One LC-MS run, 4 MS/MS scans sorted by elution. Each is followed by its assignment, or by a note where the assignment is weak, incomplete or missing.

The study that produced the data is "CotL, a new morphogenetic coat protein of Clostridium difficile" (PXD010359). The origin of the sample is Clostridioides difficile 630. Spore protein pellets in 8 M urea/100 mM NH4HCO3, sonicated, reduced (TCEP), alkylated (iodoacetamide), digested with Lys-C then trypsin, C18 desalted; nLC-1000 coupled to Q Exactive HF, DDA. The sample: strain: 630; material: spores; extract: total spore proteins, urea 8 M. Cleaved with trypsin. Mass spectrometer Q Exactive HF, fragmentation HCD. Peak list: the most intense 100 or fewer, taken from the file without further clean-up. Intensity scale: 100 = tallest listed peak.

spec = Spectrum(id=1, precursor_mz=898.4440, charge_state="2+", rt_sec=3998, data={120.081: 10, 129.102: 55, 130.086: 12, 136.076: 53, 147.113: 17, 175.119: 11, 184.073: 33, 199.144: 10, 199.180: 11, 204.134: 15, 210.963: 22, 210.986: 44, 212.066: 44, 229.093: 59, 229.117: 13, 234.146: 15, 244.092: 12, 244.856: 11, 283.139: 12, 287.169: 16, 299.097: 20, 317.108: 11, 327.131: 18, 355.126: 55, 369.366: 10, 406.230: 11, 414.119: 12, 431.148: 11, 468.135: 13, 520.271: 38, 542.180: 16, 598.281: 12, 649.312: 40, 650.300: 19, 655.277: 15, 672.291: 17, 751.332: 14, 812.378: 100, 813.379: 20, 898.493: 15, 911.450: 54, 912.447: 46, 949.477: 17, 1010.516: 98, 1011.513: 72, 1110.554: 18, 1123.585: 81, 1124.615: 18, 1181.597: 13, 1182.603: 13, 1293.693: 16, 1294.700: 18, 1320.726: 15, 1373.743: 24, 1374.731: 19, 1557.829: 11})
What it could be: {"NNSDAGLIVVYENTTGK as its M+1 isotope": "99%"}
Matched intensity: 67%
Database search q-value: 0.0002
Matched peaks: 147.11: y1; 204.13: y2; 406.23: y4; 520.27: y5; 649.31: y6; 812.38: y7; 911.45: y8; 1010.52: y9; 1123.59: y10; 1293.69: y12; 229.09: b2; 431.15: b4; 672.29: b7; 129.10: y1-H2O; 130.09: y1-NH3; 287.17: y3-H2O; 212.07: b2-NH3; 299.10: b3-NH3; 414.12: b4-NH3; 542.18: b6-NH3; 655.28: b7-NH3; 199.14: VV internal; 244.09: EN internal; 317.11: NSD internal; 136.08: immonium Y; 813.38: y7 isotope; 912.45: y8 isotope; 1011.51: y9 isotope; 1294.70: y12 isotope

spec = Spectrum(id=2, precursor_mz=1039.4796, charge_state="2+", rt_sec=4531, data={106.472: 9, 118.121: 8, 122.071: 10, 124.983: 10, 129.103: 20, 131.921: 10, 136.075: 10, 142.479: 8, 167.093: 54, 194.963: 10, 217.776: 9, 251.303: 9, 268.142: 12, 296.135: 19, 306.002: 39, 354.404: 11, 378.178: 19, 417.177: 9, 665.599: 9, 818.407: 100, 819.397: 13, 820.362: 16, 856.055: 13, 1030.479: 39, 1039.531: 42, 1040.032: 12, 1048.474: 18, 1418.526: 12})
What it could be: {"H(cam)TTFFEVEPDPTLEC(cam)AK": "30%", "(cam)-HTTFFEVEPDPTLEC(cam)AK": "5%"}
The site of the modification is ambiguous.
Matched peaks for the first candidate: 378.18: y3; 818.41: y7; 1030.48: y9; 296.14: b2; 820.36: b6; 1048.47: b8; 129.10: y1-H2O; 167.09: a1; 268.14: a2

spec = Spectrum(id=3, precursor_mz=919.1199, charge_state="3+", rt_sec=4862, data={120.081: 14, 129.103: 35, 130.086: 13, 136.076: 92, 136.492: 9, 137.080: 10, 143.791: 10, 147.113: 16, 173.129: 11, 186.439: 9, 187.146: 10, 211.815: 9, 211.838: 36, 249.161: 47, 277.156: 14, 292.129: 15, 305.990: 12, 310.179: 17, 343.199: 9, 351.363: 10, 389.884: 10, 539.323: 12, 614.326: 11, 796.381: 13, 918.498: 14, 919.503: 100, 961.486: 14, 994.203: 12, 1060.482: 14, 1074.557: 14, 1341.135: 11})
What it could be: {"YIVDKGVEGLTVYQETYDEEIYK as its M+1 isotope": "90%"}
Matched intensity: 50%
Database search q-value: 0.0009
Matched peaks: 147.11: y1; 310.18: y2; 796.38: y6; 1060.48: y8; 277.16: b2; 961.49: b9; 129.10: y1-H2O; 130.09: y1-NH3; 249.16: a2; 292.13: YQ internal; 343.20: VDK internal; 136.08: immonium Y; 137.08: immonium Y isotope

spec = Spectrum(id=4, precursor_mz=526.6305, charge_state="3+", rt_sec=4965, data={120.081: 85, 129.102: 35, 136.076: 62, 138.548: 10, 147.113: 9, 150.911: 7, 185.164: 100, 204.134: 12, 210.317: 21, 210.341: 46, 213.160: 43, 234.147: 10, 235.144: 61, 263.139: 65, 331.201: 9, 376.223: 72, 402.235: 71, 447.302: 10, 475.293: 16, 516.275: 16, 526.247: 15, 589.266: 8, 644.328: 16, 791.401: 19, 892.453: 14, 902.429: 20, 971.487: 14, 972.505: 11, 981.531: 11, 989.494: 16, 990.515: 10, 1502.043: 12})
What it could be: {"VIYVIPTFQNPTGK as its M+1 isotope": "99%"}
Matched intensity: 78%
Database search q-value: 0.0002
Matched peaks: 147.11: y1; 204.13: y2; 402.24: y4; 516.28: y5; 644.33: y6; 791.40: y7; 892.45: y8; 989.49: y9; 213.16: b2; 376.22: b3; 475.29: b4; 129.10: y1-H2O; 971.49: y9-H2O; 185.16: a2; 235.14: YV-CO internal; 263.14: YV internal; 120.08: immonium F; 136.08: immonium Y